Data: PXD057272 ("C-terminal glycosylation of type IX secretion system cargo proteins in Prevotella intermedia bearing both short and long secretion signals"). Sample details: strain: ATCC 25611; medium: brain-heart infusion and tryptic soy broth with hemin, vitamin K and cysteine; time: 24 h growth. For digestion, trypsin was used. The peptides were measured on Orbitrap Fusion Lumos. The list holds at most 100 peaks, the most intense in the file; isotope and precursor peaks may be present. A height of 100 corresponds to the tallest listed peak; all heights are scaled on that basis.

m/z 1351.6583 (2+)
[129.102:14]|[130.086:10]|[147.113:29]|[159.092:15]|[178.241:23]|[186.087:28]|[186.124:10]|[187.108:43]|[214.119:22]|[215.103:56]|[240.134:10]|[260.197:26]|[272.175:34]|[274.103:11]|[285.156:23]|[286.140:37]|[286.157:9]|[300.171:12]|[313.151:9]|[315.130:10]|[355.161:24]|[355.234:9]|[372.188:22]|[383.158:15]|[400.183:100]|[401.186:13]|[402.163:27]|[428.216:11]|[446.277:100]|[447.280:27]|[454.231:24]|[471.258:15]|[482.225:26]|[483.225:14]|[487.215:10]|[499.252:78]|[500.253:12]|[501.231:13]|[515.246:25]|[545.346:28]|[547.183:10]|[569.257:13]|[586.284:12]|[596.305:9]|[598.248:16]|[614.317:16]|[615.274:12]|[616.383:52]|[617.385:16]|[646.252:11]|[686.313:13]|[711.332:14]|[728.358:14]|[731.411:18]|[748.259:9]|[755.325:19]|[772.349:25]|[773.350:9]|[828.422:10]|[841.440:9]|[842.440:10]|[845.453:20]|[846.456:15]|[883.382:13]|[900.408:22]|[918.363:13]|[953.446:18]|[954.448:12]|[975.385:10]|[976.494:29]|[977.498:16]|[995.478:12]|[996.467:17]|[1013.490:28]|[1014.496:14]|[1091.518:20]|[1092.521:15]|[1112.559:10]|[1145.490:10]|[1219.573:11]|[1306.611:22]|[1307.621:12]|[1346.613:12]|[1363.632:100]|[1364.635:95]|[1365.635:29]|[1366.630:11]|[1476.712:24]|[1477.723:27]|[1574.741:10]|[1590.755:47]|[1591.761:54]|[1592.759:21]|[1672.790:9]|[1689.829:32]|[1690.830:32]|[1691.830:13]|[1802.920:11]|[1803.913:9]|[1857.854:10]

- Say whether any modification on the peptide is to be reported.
  Nope.

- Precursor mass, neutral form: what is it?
  It is 2701.302 Da, since (m/z − 1.00728) × 2 gives that value.

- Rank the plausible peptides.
  DVANVSGEQIVNIGSQDMNDAVWLK (99%)

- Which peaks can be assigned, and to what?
  - 400.183: b4
- 1363.632: y12
- 446.277: y3
- 1364.635: y12 isotope
- 499.252: b5
- 215.103: b2
- 1591.761: y14 isotope
- 616.383: y5
- 1590.755: y14
- 187.108: a2
- 286.140: b3
- 272.175: internal WL-CO
- 1689.829: y15
- 1690.830: y15 isotope
- 1365.635: y12 2nd isotope
- 976.494: y8
- 147.113: y1
- 545.346: y4
- 1013.490: b10
- 186.087: internal AN
- 402.163: internal SGEQ
- 447.280: y3 isotope
- 1477.723: y13 isotope
- 260.197: y2
- 482.225: b5-NH3
- 772.349: b8
- 1476.712: y13
- 285.156: internal VAN
- 214.119: internal NV
- 372.188: a4
- 900.408: b9
- 1306.611: y11
- 1592.759: y14 2nd isotope
- 1091.518: y9
- 845.453: y7
- 755.325: b8-NH3
- 731.411: y6
- 996.467: b10-NH3
- 977.498: y8 isotope
- 617.385: y5 isotope
- 471.258: a5
- 1092.521: y9 isotope
- 159.092: immonium W
- 383.158: b4-NH3
- 846.456: y7 isotope
- 483.225: b5-NH3 isotope
- 129.102: y1-H2O
- 1014.496: b10 isotope
- 401.186: b4 isotope
- 883.382: b9-NH3
- 569.257: b6-NH3
- 1691.830: y15 2nd isotope
- 1346.613: y12-NH3
- 586.284: b6
- 995.478: b10-H2O
- 1307.621: y11 isotope
- 500.253: b5 isotope
- 300.171: internal WL
- 1802.920: y16
- 428.216: internal GEQI
- 274.103: internal SGE
- 1219.573: y10
- 1366.630: y12 3rd isotope
- 315.130: internal GEQ
- 186.124: internal NV-CO
- 130.086: y1-NH3
- 828.422: y7-NH3
- 1857.854: b18
- 1112.559: b11
- 1672.790: y15-NH3
- 773.350: b8 isotope
- 286.157: internal VW
- 1803.913: y16 isotope